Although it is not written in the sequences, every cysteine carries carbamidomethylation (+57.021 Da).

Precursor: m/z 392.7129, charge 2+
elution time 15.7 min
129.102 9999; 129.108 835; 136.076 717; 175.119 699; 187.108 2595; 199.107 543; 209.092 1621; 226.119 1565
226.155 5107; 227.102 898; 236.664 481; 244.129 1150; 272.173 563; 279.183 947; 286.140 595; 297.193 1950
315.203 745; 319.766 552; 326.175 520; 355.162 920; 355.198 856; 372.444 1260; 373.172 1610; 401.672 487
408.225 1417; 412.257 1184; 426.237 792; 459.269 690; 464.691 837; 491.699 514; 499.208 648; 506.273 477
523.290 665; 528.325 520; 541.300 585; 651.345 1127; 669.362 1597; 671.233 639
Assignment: DKEPKAP (99%)
Mods: none
Chemical formula: C34H57N9O12
Theoretical neutral mass: 783.4127 Da
Cleavages seen: 5 of 6
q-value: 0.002
Observed mass: 783.411 Da
Order not fixed by the main ion series: D1-K2
Peak assignments: y2 +AP 187.108, y3 +K 315.203, y4 +P 412.257, y5 +E 541.300, b2 +DK 244.129, b3 +E 373.172, b6 +PKA 669.362, y3-H2O 297.193, y5-H2O 523.290, b2-H2O 226.119, b2-NH3 227.102, b3-H2O 355.162, b6-H2O 651.345, b6-H2O^2 326.175, int KEP 355.198, int EPKA 426.237

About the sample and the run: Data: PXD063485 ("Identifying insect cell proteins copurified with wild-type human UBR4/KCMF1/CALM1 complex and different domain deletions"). Organism: Trichoplusia ni. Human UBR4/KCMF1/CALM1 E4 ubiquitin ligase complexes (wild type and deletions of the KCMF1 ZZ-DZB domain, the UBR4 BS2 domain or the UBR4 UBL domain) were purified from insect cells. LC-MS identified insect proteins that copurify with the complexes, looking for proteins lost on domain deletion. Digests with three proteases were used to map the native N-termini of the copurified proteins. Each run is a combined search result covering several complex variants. The sample: strain: High Five cells; material: purified recombinant human UBR4/KCMF1/CALM1 complex with copurified insect proteins; extract: HisTrap affinity and size-exclusion purification. The proteins had been digested by Asp-N. Peptides were fragmented with HCD and the spectra were recorded on Orbitrap Exploris 480.